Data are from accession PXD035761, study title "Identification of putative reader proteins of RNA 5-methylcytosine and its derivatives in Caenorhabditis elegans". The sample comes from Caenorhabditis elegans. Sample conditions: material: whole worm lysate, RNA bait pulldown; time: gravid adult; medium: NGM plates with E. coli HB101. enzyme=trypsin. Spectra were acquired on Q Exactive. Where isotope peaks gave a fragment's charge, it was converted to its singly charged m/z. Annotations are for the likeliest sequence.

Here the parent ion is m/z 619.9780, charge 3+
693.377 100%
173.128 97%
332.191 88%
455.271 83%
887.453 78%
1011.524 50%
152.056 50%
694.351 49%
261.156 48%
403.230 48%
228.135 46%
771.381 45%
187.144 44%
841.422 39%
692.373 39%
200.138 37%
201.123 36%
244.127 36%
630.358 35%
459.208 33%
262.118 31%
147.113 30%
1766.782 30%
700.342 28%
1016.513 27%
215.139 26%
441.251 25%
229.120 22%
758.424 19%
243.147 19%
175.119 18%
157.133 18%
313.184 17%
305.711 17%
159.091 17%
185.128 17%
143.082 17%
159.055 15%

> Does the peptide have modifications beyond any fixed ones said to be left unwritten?
No, nothing to report.

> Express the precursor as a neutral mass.
1856.912 Da, where the mass equals 3 times (m/z − 1.00728).

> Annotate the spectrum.
147.113 → y1
261.156 → y2
332.191 → y3
403.230 → y4
630.358 → y6
758.424 → y7
887.453 → y8
1016.513 → y9
215.139 → b2
459.208 → b4
700.342 → b6
771.381 → b7
243.147 → y2-H2O
244.127 → y2-NH3
187.144 → a2

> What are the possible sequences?
1. LTEDLQAAEEQNLAANK - 99%